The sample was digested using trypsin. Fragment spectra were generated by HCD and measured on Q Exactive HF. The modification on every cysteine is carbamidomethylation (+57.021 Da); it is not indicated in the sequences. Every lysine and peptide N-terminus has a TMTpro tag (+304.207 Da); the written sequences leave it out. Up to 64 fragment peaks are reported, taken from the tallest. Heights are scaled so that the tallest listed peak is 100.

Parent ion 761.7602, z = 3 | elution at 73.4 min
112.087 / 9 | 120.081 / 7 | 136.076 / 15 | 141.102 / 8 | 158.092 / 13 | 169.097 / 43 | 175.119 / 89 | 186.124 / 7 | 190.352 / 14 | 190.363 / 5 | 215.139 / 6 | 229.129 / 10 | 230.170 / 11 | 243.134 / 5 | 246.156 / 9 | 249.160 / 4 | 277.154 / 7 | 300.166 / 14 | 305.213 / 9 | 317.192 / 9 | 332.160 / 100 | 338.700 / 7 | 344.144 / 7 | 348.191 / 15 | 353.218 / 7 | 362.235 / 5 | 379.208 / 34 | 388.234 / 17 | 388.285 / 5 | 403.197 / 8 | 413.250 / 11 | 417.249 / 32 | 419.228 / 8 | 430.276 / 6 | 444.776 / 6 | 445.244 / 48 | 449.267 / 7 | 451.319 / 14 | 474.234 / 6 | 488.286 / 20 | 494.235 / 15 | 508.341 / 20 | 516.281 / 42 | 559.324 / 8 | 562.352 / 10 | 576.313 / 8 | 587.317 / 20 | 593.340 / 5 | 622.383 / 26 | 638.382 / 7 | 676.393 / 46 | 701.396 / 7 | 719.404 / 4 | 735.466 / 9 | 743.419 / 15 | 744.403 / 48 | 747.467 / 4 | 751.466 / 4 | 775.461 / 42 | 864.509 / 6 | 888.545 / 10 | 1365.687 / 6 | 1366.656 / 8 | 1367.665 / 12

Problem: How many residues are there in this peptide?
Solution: A total of 16 residues.

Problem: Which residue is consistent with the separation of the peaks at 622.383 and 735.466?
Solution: The match is leucine or isoleucine (L/I): gap 113.083, residue mass 113.084.

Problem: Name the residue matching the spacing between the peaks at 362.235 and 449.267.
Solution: The peaks are 87.032 apart, matching serine (S) with residue mass 87.032.

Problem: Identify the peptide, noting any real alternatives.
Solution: GSINVIDDSTLEINGK, 99%

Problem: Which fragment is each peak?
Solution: 451.319 [y1] | 508.341 [y2] | 622.383 [y3] | 735.466 [y4] | 864.509 [y5] | 362.235 [b1] | 449.267 [b2] | 562.352 [b3] | 676.393 [b4] | 775.461 [b5] | 888.545 [b6] | 747.467 [a5] | 305.213 [intact tag]